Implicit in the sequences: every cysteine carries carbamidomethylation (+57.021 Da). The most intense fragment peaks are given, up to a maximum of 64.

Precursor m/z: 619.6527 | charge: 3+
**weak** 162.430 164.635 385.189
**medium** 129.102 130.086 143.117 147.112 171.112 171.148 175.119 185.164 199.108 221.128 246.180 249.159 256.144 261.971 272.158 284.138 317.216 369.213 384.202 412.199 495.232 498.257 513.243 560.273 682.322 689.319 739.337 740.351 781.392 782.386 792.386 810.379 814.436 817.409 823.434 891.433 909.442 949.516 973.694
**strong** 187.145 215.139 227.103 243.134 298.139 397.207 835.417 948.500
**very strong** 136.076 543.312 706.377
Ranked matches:
1. AGPWTPEAVIEYPEAVK | 99%
Mods: none
Elemental formula: C87H129N19O26
Intensity explained: 76%
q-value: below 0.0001
Protein: Hcy-binding domain-containing protein (TRIADDRAFT_63716, B3RR62)
Location: 82-98
Order not shown by the fragments: A1-W4, P6-E7, P13-E14
Annotated peaks:
129.102 → y1-18
130.086 → y1-17
136.076 → imm. Y
143.117 → internal-AV-28
147.112 → y1
171.112 → internal-AV
199.108 → internal-TP
215.139 → internal-IE-28
227.103 → internal-PE
243.134 → internal-IE
246.180 → y2
256.144 → internal-PW-28
272.158 → y5^2
284.138 → internal-PW
298.139 → internal-PEA
317.216 → y3
384.202 → a4
385.189 → internal-PWT
397.207 → internal-PEAV
412.199 → b4
495.232 → b5-18
513.243 → b5
543.312 → y5
706.377 → y6
739.337 → b7
782.386 → a8
810.379 → b8
817.409 → y7-18
835.417 → y7
891.433 → b9-18
909.442 → b9
948.500 → y8

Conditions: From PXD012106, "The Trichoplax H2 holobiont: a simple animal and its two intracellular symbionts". Sample: Trichoplax sp. H2. Sample details: material: whole animals. Proteins were proteolysed with trypsin. Data were collected with HCD fragmentation on Q Exactive.